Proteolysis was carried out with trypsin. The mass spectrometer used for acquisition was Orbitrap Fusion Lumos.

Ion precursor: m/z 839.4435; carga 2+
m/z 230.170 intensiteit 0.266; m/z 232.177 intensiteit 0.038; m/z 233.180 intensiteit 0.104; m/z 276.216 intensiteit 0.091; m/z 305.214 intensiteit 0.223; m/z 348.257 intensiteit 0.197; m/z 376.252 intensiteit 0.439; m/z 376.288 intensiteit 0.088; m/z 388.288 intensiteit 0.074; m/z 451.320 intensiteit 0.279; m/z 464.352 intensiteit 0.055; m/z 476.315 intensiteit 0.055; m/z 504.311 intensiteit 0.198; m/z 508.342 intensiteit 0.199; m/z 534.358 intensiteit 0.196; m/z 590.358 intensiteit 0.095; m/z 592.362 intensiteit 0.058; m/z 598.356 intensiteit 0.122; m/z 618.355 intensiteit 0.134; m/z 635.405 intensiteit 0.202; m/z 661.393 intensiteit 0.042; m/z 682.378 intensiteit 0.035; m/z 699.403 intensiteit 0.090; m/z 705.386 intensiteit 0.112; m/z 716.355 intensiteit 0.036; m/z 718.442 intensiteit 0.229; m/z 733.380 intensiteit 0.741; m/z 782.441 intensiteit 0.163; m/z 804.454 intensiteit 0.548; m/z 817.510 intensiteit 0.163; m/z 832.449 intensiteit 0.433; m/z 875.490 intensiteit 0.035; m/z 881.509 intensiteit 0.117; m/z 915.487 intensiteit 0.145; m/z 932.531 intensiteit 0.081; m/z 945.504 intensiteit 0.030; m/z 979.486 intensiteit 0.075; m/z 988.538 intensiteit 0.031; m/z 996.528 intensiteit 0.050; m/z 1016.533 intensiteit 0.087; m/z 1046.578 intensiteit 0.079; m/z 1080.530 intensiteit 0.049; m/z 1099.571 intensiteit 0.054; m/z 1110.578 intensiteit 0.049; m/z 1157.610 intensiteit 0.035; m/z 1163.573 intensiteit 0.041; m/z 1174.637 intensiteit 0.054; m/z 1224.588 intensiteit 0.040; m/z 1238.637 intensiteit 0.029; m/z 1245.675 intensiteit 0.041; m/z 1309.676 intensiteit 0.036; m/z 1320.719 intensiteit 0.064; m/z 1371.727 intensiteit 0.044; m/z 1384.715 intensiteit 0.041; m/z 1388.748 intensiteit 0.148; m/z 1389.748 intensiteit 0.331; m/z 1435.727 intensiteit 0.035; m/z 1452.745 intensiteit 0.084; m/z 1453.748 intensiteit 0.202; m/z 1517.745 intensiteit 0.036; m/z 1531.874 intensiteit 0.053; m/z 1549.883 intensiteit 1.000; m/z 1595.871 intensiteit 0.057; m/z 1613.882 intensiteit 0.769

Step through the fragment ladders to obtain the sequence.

Taking the precursor at m/z 839.4435 with its charge of 2+, we get a neutral mass of 1676.872 Da.

The y-ion series, read from the C-terminus, with a start of 19.018 (water plus a proton):
y1 451.320: +432.302 = K(+304.21)
y2 598.356: +147.036 = M(+15.99)
y3 699.403: +101.047 = T
y5 945.504: +246.101 = a gap that fits M(+15.99) + V (order open)
Mass difference, last y ion to MH+: 732.38 = an open gap

Series: b; read from: N-terminus; start: a proton (1.007):
b1 376.252: +375.245 = A with the terminal +304.21
b2 504.311: +128.059 = Q
b3 618.355: +114.044 = N
b4 733.380: +115.025 = D
b5 832.449: +99.069 = V
b6 979.486: +147.037 = M(+15.99)
b7 1080.530: +101.044 = T
End of the b ladder to MH+ - H2O: 579.34 = a gap that fits K(+304.21) + M(+15.99) (order open)

The peptide (tmtpro)-AQNDVM(ox)TM(ox)K(tmtpro) is the match, with a theoretical mass of 1676.872 Da.

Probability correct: 0.99
Annotated peaks:
451.320 y1 +K(tmtpro)
598.356 y2 +M(ox)
699.403 y3 +T
945.504 y5 +VM(ox)
376.252 b1 +(tmtpro)-A
504.311 b2 +Q
618.355 b3 +N
733.380 b4 +D
832.449 b5 +V
979.486 b6 +M(ox)
1080.530 b7 +T
534.358 y2-CH4SO
635.405 y3-CH4SO
682.378 y3-NH3
782.441 y4-CH4SO
881.509 y5-CH4SO
1110.578 y7-CH4SO
1238.637 y8-CH4SO
716.355 b4-NH3
915.487 b6-CH4SO
1016.533 b7-CH4SO
1163.573 b8-CH4SO
348.257 a1
476.315 a2
590.358 a3
705.386 a4
804.454 a5
305.214 intact tag